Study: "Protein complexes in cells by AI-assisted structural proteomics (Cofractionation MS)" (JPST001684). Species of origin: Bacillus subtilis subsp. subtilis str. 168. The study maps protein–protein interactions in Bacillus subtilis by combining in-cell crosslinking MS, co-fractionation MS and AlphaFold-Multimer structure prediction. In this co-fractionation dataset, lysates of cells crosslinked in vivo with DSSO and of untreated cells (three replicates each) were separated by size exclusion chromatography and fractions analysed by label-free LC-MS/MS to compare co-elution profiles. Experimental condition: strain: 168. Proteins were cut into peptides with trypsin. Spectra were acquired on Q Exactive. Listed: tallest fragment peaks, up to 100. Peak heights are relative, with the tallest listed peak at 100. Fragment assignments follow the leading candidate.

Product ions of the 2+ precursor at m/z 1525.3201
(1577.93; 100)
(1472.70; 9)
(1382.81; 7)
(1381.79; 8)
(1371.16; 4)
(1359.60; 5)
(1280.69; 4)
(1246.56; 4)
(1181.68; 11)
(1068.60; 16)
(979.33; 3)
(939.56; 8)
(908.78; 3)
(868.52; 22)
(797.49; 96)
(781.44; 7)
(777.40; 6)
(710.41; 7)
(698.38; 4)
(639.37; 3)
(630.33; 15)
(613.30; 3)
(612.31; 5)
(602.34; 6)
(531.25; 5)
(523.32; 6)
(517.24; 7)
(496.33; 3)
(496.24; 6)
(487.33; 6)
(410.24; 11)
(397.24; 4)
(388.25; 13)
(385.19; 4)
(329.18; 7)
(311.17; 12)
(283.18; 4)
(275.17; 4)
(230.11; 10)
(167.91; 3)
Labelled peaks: 230.11 TQ internal; 275.17 y2; 311.17 PNV internal; 329.18 TQV internal; 385.19 b4-H2O; 388.25 y3; 397.24 PVTV internal; 410.24 PNVV internal; 487.33 y4; 523.32 PNVVL internal; 531.25 b5; 612.31 b6-H2O; 613.30 b6-NH3; 630.33 b6; 639.37 PVTVIE internal; 777.40 b7; 797.49 y7; 868.52 y8; 939.56 y9; 1068.60 y10; 1181.68 y11; 1246.56 b12; 1359.60 b13; 1381.79 y13; 1472.70 b14; 1577.93 y15
Assignment: IGMTQVFAEN[-17.0265]GDLIPVTVIEAAPNVVLQK
ID confidence: 0.65
Next best: something else (0.35)